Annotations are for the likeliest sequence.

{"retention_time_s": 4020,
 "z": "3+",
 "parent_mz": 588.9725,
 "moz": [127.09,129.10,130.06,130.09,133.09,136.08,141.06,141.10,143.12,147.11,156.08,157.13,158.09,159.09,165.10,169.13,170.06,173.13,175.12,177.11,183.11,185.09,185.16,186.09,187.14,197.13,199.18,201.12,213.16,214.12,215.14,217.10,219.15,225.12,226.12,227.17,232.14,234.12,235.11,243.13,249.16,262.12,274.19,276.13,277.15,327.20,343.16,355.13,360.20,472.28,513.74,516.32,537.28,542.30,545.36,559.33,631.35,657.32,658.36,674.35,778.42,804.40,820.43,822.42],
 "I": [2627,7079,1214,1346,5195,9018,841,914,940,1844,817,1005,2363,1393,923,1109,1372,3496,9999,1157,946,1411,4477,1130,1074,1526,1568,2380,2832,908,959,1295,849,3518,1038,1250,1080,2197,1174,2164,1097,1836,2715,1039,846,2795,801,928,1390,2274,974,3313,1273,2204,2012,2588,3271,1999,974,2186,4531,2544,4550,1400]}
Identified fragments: 175.12 (y1); 274.19 (y2); 559.33 (y4); 674.35 (y5); 213.16 (b2); 327.20 (b3); 158.09 (y1-NH3); 542.30 (y4-NH3); 657.32 (y5-NH3); 804.40 (y6-NH3); 185.16 (a2)
Best candidate: IVNFQGDAVFDNK[+43.0058]VR
Confidence: outside chance
Not ruled out: none close

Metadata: Peptides were generated by digestion with trypsin. Note that fragmentation was by HCD.